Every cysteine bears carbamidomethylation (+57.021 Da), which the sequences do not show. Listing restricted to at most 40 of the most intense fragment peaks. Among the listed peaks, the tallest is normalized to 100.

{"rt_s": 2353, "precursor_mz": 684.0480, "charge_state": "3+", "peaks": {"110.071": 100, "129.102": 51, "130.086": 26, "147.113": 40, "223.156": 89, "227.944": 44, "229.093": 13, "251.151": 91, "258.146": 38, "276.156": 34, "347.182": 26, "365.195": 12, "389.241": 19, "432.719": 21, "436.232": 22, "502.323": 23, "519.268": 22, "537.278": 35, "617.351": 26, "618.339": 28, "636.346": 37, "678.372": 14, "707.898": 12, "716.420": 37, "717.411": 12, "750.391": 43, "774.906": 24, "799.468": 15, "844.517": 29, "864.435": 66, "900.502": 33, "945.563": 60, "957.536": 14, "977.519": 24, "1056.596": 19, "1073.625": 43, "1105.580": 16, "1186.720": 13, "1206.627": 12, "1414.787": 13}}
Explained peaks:
y1 147.113
y2 276.156
y3 389.241
y4 502.323
y5 617.351
y6 716.420
y7 844.517
y8 945.563
y9 1073.625
y10 1186.720
y12 1414.787
y12 2+ 707.898
y16 2+ 900.502
b2 251.151
b3 365.195
b4 436.232
b5 537.278
b6 636.346
b7 750.391
b8 864.435
b8 2+ 432.719
b9 977.519
b10 1105.580
b11 1206.627
b14 2+ 774.906
y1-H2O 129.102
y1-NH3 130.086
y2-H2O 258.146
y9-NH3 1056.596
b3-H2O 347.182
b5-H2O 519.268
b6-H2O 618.339
a2 223.156
precursor-NH3 3+ 678.372
int. NN 229.093
immonium H 110.071
Best candidate: HLNATVNNLQTKVDLLEK
Conf.: 99%
Modified residues: none
Precursor error: +0.2 ppm
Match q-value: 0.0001

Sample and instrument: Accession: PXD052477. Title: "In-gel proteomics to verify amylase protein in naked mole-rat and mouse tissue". Species in the dataset: Mus musculus and Heterocephalus glaber. The sample: extract: in-gel tryptic digest. Protein digestion was performed with trypsin. Instrument = Orbitrap Exploris 480; fragmentation = HCD.